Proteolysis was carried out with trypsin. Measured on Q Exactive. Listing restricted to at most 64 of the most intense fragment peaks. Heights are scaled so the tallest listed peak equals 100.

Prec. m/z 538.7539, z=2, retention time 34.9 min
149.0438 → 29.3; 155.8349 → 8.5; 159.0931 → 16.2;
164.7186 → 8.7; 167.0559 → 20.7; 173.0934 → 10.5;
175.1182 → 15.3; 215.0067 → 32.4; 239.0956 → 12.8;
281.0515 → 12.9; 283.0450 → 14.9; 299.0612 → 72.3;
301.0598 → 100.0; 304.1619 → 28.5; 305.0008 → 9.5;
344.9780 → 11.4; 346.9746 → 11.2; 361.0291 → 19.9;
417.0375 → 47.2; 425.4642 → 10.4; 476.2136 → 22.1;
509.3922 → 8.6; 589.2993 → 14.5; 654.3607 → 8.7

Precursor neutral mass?
The m/z less the proton mass (1.00728), all multiplied by 2, is 1075.493 Da.

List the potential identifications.
EATWLGDER
ID confidence: firm, 99%
Alternatives: none close

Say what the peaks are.
304.1619,y2
476.2136,y4
159.0931,W immonium
175.1182,y1
589.2993,y5
173.0934,a2